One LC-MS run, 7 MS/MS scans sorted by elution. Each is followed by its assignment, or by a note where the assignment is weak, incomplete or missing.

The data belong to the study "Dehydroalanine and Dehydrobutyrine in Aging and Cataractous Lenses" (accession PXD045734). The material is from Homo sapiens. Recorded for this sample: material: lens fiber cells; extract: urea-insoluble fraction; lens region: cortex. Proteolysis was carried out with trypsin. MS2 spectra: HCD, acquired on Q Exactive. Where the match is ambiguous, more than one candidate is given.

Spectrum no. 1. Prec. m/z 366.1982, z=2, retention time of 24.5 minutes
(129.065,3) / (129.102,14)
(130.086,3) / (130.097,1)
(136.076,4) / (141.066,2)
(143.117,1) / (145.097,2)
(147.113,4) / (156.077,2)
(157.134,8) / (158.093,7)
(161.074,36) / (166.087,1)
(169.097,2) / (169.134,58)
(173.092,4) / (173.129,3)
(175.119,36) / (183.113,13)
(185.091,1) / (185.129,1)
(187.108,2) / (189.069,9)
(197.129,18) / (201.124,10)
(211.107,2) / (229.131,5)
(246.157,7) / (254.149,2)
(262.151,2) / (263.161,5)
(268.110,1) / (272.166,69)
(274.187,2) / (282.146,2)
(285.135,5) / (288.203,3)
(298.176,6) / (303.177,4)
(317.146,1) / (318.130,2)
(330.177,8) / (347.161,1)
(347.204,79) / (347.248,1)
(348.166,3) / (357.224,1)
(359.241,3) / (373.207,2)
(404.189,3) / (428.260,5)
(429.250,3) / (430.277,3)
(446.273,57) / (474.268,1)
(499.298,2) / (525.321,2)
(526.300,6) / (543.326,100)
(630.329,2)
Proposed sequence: GMPVTAR (0.99)
Error: +3.1 ppm | Share of listed intensity explained: 85% | Observed mass: 730.382 Da | Order not fixed by the main ion series: G1-M2
Fragment assignments: 145.097 = TA-CO internal, 158.093 = y1-NH3, 161.074 = a2, 169.134 = PV-CO internal, 173.092 = TA internal, 173.129 = VT-CO internal, 175.119 = y1, 183.113 = VT-H2O internal, 189.069 = b2, 197.129 = PV internal, 201.124 = VT internal, 229.131 = y2-NH3, 246.157 = y2, 263.161 = y5-H2O++, 268.110 = b3-H2O, 272.166 = y5++, 298.176 = PVT internal, 330.177 = y3-NH3, 347.204 = y3, 428.260 = y4-H2O, 429.250 = y4-NH3, 446.273 = y4, 526.300 = y5-NH3, 543.326 = y5

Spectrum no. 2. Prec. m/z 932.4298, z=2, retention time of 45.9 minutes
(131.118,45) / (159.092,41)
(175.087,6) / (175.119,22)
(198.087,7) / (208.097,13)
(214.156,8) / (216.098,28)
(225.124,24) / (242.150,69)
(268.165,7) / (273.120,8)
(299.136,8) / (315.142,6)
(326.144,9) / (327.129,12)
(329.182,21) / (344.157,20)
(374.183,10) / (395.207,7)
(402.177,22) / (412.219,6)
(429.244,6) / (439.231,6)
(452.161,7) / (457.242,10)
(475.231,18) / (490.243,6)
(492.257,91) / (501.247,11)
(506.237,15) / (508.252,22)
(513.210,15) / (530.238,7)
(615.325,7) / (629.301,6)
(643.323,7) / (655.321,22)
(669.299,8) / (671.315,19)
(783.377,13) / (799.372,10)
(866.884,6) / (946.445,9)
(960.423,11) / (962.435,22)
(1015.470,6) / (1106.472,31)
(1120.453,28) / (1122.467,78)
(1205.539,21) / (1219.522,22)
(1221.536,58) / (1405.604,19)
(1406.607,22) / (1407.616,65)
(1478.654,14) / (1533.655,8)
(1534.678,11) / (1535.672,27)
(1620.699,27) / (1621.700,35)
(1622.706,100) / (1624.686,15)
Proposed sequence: IQSGAWVC[Carbamidomethyl]YQYP[Oxidation]GYR (0.45)
Observed mass: 1862.845 Da
Fragment assignments: 159.092 = immonium W, 175.119 = y1, 198.087 = QS-H2O internal, 214.156 = a2, 216.098 = QS internal, 225.124 = b2-NH3, 242.150 = b2, 273.120 = QSG internal, 329.182 = b3, 344.157 = QSGA internal, 395.207 = y3, 402.177 = SGAW internal, 429.244 = a5, 439.231 = b5-H2O, 452.161 = C[Carbamidomethyl]YQ internal, 457.242 = b5, 490.243 = y4-H2O, 508.252 = y4, 615.325 = a6, 643.323 = b6, 671.315 = y5, 799.372 = y6, 866.884 = y14-H2O++, 962.435 = y7, 1122.467 = y8, 1221.536 = y9, 1407.616 = y10, 1478.654 = y11, 1535.672 = y12, 1622.706 = y13

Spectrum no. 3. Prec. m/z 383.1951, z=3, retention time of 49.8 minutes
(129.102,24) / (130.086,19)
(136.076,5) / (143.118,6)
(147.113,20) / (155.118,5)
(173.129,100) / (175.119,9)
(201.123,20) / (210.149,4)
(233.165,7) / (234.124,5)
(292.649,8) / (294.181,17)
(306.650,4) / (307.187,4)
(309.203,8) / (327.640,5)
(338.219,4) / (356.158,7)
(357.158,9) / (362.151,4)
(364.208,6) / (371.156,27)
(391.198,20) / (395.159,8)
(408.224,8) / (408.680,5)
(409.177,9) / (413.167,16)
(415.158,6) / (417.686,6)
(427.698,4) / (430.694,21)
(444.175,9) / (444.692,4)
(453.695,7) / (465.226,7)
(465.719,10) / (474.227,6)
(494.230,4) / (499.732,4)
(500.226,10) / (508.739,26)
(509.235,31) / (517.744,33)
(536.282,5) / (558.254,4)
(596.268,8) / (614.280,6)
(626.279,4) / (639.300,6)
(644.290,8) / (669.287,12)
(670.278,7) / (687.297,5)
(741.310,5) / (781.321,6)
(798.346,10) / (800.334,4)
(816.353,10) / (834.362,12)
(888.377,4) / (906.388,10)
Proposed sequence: ISLFEGANFK + a sodium ion in place of a proton (+21.982 Da) (site open) (0.90)
Observed mass: 1146.563 Da
Fragment assignments: 129.102 = y1-H2O, 130.086 = y1-NH3, 147.113 = y1, 173.129 = a2, 201.123 = b2, 294.181 = y2, 391.198 = y3-NH3, 408.224 = y3, 408.680 = y7-H2O++, 409.177 = y7-NH3++, 417.686 = y7++, 465.226 = y8-H2O++, 465.719 = y8-NH3++, 474.227 = y8++, 508.739 = y9-H2O++, 509.235 = y9-NH3++, 517.744 = y9++, 536.282 = y5, 669.287 = y6-H2O, 670.278 = y6-NH3, 687.297 = y6, 816.353 = y7-H2O, 834.362 = y7

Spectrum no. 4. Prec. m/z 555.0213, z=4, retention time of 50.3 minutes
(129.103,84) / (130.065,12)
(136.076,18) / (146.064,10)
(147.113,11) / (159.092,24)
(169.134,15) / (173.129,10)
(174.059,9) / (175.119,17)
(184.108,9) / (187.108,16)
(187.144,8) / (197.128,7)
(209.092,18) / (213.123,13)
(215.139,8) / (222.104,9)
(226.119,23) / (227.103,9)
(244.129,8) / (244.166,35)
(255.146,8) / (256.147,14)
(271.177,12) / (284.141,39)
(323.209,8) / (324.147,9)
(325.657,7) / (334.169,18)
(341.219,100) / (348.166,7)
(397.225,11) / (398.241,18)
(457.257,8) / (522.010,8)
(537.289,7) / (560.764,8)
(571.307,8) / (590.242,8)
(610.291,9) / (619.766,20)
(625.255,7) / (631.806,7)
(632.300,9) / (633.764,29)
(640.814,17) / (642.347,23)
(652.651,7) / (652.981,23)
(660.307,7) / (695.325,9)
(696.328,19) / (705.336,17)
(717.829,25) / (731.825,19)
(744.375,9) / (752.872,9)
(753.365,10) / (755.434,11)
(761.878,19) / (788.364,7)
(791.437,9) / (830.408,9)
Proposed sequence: DKQWHLEGSFPVLATEPPK + a calcium ion in place of two protons (+37.947 Da) (site open) (0.90)
Observed mass: 2216.056 Da
Fragment assignments: 129.103 = y1-H2O, 147.113 = y1, 159.092 = immonium W, 169.134 = PV-CO internal, 197.128 = PV internal, 226.119 = b2-H2O, 227.103 = b2-NH3, 244.129 = b2, 244.166 = y2, 323.209 = y3-H2O, 324.147 = WH internal, 341.219 = y3, 348.166 = b5++, 571.307 = y5, 625.255 = b10-NH3++, 633.764 = b10++, 642.347 = y6, 695.325 = b5, 696.328 = y13-H2O++, 705.336 = y13++, 731.825 = b12++, 752.872 = y14-H2O++, 753.365 = y14-NH3++, 755.434 = y7, 761.878 = y14++, 788.364 = b13++, 830.408 = y15++

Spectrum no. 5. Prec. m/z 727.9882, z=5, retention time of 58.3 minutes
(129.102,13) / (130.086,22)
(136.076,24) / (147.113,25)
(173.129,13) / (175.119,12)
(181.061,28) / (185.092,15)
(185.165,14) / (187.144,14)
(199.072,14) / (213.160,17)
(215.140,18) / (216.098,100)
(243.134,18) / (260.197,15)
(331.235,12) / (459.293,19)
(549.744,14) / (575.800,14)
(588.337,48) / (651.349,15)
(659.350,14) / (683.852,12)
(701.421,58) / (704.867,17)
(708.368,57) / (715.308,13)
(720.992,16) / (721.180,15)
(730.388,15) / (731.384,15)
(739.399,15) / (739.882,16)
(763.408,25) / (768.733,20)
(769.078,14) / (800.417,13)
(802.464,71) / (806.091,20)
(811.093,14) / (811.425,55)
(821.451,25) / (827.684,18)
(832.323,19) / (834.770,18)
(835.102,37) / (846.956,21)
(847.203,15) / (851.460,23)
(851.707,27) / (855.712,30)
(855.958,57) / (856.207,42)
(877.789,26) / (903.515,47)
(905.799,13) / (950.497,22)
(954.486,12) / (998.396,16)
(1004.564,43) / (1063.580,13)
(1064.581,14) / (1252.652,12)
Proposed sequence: SQLEEGREVLSHLQAQRVELQ[Deamidated]AQTTTLEQAIK at M+1 (0.25) / SQLEEGREVLSHLQAQ[Deamidated]RVELQAQTTTLEQAIK at M+1 (0.15) / SQLEEGREVLSHLQAQ[Deamidated]RVELQ[Deamidated]AQTTTLEQAIK (0.15) / SQLEEGREVLSHLQ[Deamidated]AQRVELQ[Deamidated]AQTTTLEQAIK (0.15)
Observed mass: 3634.905 Da (M+1 peak)
Fragment assignments (best match): 129.102 = y1-H2O, 130.086 = y1-NH3, 147.113 = y1, 185.165 = VL-CO internal, 187.144 = TL-CO internal, 199.072 = b2-NH3, 213.160 = VL internal, 215.140 = TL internal, 216.098 = b2, 243.134 = LE internal, 260.197 = y2, 331.235 = y3, 459.293 = y4, 588.337 = y5, 701.421 = y6, 739.882 = b13++, 802.464 = y7, 811.425 = b21+++, 835.102 = b22+++, 877.789 = b23+++, 903.515 = y8, 1004.564 = y9

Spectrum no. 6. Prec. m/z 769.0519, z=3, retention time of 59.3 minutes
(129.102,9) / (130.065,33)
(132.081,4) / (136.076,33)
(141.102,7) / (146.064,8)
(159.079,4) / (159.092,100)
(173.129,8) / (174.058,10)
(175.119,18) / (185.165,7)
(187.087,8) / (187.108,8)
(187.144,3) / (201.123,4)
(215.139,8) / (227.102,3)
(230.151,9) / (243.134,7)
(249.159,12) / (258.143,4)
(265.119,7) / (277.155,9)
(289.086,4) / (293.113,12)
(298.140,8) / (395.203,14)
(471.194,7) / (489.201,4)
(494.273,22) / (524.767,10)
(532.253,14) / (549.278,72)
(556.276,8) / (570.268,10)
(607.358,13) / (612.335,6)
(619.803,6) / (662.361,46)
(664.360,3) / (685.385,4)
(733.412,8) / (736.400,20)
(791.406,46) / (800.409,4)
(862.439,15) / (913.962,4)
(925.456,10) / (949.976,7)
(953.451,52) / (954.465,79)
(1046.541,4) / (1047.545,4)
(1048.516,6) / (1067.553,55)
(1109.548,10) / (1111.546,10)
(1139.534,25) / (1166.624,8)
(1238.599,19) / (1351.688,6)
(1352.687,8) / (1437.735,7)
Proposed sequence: SLH[Carbamidomethyl]VLEGC[Carbamidomethyl]WVLYELPNYR (0.65) / [Carbamidomethyl]-SLHVLEGC[Carbamidomethyl]WVLYELPNYR (0.05)
The peaks do not settle the modification site.
Observed mass: 2304.134 Da
Fragment assignments (best match): 136.076 = immonium Y, 159.092 = immonium W, 173.129 = a2, 175.119 = y1, 201.123 = b2, 215.139 = LE-CO internal, 243.134 = LE internal, 249.159 = LY-CO internal, 265.119 = YE-CO internal, 277.155 = LY internal, 293.113 = YE internal, 395.203 = b3, 494.273 = b4, 532.253 = y4-NH3, 549.278 = y4, 570.268 = b9++, 607.358 = b5, 619.803 = b10++, 662.361 = y5, 736.400 = b6, 791.406 = y6, 925.456 = a8, 953.451 = b8, 954.465 = y7, 1067.553 = y8, 1139.534 = b9, 1166.624 = y9, 1238.599 = b10, 1351.688 = b11, 1352.687 = y10

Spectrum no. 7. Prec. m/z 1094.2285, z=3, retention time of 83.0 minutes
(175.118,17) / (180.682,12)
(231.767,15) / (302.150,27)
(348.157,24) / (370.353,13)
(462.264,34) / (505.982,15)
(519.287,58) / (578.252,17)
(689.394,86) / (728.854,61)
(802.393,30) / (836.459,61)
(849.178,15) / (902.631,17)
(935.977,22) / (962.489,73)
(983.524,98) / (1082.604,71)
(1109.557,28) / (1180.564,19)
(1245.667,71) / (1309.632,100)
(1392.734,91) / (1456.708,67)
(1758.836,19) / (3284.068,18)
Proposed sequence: [Carbamyl]-SASFWRAIFAEFFATLFYVFFGLGSSLR (0.35)
Observed mass: 3279.664 Da
Fragment assignments: 175.118 = y1, 348.157 = FAE internal, 462.264 = y4, 519.287 = y5, 689.394 = y7, 728.854 = b12++, 802.393 = b13++, 836.459 = y8, 935.977 = b16-H2O++, 962.489 = b8, 983.524 = y9, 1082.604 = y10, 1109.557 = b9, 1245.667 = y11, 1309.632 = b11, 1392.734 = y12, 1456.708 = b12, 1758.836 = b15-NH3